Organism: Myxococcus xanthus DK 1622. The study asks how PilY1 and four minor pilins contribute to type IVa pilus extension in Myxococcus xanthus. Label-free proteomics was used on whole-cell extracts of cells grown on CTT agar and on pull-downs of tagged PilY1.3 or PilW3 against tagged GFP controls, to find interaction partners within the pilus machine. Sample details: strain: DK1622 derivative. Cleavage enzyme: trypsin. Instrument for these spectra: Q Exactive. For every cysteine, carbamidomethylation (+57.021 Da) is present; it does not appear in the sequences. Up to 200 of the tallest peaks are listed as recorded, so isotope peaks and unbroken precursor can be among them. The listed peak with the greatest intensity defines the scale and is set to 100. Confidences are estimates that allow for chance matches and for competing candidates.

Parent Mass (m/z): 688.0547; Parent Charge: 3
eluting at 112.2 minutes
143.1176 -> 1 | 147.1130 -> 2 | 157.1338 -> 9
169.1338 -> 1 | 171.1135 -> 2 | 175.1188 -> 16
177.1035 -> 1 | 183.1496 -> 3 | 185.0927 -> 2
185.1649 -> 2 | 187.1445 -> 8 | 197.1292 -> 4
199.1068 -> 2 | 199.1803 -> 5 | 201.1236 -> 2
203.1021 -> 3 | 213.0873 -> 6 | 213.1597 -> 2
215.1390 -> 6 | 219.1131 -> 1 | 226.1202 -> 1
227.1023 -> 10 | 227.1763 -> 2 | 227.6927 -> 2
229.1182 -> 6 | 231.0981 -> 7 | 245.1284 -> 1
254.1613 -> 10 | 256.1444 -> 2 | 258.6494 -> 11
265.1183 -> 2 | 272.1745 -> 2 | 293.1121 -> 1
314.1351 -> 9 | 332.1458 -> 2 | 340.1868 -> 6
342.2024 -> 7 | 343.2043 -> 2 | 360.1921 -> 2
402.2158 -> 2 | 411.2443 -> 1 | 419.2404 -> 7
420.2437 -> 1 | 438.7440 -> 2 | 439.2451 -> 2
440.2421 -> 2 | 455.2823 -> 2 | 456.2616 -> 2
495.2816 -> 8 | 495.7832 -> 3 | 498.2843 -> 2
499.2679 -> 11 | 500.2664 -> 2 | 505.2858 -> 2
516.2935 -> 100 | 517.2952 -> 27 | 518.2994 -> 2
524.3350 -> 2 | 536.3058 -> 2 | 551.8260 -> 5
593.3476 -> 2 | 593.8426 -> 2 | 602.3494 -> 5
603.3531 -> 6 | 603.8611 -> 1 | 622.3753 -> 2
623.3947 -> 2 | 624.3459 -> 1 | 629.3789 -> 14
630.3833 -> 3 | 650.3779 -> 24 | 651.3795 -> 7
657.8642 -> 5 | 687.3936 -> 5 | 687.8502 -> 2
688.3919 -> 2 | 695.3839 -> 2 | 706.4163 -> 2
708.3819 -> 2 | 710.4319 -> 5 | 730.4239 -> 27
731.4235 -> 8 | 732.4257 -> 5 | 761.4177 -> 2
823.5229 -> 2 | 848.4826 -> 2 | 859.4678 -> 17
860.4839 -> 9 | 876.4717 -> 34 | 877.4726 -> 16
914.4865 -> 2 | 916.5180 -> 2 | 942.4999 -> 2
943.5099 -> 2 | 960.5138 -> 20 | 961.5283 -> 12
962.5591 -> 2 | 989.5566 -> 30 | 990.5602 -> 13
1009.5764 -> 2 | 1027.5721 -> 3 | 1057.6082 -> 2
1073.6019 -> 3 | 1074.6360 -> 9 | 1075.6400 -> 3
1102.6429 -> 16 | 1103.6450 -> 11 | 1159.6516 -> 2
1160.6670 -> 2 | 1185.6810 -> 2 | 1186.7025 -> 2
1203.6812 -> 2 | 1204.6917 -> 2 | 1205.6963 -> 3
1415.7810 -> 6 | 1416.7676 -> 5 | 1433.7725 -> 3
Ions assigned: y1 (175.1188), LT-CO internal (187.1445), LT-H2O internal (197.1292), PE-CO internal (199.1068), LL-CO internal (199.1803), TE-CO internal (203.1021), TE-H2O internal (213.0873), LT internal (215.1390), PE internal (227.1023), LL internal (227.1763), TE internal (231.0981), PF internal (245.1284), b2 (254.1613), y4++ (258.6494), TET-H2O internal (314.1351), TET internal (332.1458), LPE internal (340.1868), y3-NH3 (402.2158), y3 (419.2404), y3 isotope (420.2437), b7++ (438.7440), b7++ isotope (439.2451), b3 (440.2421), b8++ (495.2816), b8++ isotope (495.7832), y4-H2O (498.2843), y4-NH3 (499.2679), y4-NH3 isotope (500.2664), y4 (516.2935), y4 isotope (517.2952), y4 2nd isotope (518.2994), b9++ (551.8260), b10-H2O++ (593.3476), b10++ (602.3494), y5 (629.3789), y5 isotope (630.3833), b5 (650.3779), b5 isotope (651.3795), b11-H2O++ (657.8642), b12-H2O++ (708.3819), y6 (730.4239), y6 isotope (731.4235), y6 2nd isotope (732.4257), a7 (848.4826), y7 (859.4678), b7 (876.4717), b7 isotope (877.4726), y8-H2O (942.4999), y8-H2O isotope (943.5099), y8 (960.5138), b8 (989.5566), b8 isotope (990.5602), y9 (1073.6019), b9 (1102.6429), b9 isotope (1103.6450), b10-H2O (1185.6810), b10 (1203.6812), b10 isotope (1204.6917), b10 2nd isotope (1205.6963), b12-H2O (1415.7810), b12 (1433.7725)
Suggested sequence: RPWPLPELLTETLPPFR
Match confidence: 99%
Calculated mass: 2061.1411 Da | Intensity explained: 78% | Bond coverage: 12 of 16 | Protein: Ig domain protein (MXAN_5098, Q1D271) | Organism: Myxococcus xanthus | Measured neutral mass: 2061.142 Da | Order not fixed by the main ion series: R1-P2, P4-L5, P6-E7, P15-F16